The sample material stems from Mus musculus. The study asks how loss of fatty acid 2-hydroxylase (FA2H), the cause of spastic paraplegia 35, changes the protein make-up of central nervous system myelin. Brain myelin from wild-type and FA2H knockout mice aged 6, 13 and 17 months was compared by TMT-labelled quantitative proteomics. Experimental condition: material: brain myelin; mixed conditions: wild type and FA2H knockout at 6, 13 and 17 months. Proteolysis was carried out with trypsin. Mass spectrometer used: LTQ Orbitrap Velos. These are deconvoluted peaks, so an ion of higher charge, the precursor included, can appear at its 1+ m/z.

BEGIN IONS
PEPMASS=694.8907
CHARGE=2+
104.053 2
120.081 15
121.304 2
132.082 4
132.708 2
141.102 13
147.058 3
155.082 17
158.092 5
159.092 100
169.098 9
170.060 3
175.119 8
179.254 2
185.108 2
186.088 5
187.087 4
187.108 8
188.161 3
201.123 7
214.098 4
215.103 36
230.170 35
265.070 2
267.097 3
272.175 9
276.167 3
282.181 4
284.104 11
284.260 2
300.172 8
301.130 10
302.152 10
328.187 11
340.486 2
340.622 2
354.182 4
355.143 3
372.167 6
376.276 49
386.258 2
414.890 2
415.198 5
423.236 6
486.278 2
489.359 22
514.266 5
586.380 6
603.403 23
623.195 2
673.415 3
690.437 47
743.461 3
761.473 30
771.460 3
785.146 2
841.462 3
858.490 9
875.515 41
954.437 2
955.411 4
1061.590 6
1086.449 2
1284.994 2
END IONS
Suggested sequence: VDLWNASNLK(+229.16) (99%)
Modifications: a TMT 6/10/11-plex tag on K10
Chemical formula: C60[13C]4H102N15[15N]O18
Monoisotopic mass: 1387.7663 Da
Error: +0.4 ppm
Share of listed intensity explained: 72%
Bond coverage: 8 of 9
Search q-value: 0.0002
Measured neutral mass: 1387.767 Da
Stretches of unproven order: V1-D2
Peak identities:
158.092,NA-CO internal
159.092,immonium W
186.088,NA internal
187.108,a2
215.103,b2
230.170,whole tag
272.175,LW-CO internal
300.172,LW internal
301.130,WN internal
328.187,b3
372.167,WNA internal
376.276,y1
415.198,DLW internal
489.359,y2
514.266,b4
586.380,y3-NH3
603.403,y3
673.415,y4-NH3
690.437,y4
743.461,y5-H2O
761.473,y5
858.490,y6-NH3
875.515,y6
1061.590,y7